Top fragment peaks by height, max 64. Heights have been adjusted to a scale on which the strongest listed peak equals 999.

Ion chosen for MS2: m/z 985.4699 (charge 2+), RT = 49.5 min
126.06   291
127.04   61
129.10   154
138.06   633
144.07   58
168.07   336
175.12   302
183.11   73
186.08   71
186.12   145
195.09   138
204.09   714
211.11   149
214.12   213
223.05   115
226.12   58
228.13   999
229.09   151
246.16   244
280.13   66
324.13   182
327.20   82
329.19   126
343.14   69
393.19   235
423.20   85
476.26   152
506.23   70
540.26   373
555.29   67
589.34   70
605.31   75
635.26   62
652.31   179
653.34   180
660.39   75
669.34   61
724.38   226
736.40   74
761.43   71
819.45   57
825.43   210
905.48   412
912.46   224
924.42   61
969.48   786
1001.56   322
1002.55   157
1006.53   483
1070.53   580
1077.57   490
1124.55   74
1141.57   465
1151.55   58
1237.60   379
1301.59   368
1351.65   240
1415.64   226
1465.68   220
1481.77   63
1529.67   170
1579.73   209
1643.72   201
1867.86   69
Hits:
1. INVNNNC(+57.02)ATGSTALFM(+15.99)AR (confidence 99%)
Cleavages seen: 16 of 17
Neutral mass: 1968.925 Da
Order not fixed by the main ion series: I1-N2
Ion assignments: 175.12 -> y1 | 186.12 -> internal NV-CO | 211.11 -> b2-NH3 | 214.12 -> internal NV | 228.13 -> b2 | 229.09 -> internal NN | 246.16 -> y2 | 327.20 -> b3 | 329.19 -> y3-CH4SO | 343.14 -> internal NNN | 393.19 -> y3 | 476.26 -> y4-CH4SO | 540.26 -> y4 | 555.29 -> b5 | 589.34 -> y5-CH4SO | 652.31 -> b6-NH3 | 653.34 -> y5 | 660.39 -> y6-CH4SO | 669.34 -> b6 | 724.38 -> y6 | 761.43 -> y7-CH4SO | 825.43 -> y7 | 905.48 -> y9-CH4SO | 912.46 -> y8 | 969.48 -> y9 | 1006.53 -> y10-CH4SO | 1070.53 -> y10 | 1077.57 -> y11-CH4SO | 1124.55 -> y11-NH3 | 1141.57 -> y11 | 1237.60 -> y12-CH4SO | 1301.59 -> y12 | 1351.65 -> y13-CH4SO | 1415.64 -> y13 | 1465.68 -> y14-CH4SO | 1529.67 -> y14 | 1579.73 -> y15-CH4SO | 1643.72 -> y15

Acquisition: Species of origin: Homo sapiens. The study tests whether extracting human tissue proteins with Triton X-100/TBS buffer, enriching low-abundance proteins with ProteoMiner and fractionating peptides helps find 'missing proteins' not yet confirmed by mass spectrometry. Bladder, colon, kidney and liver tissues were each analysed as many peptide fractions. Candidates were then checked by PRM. Sample details: material: liver tissue; method: LC-MS/MS, Q Exactive HF. Fragmentation technique: HCD.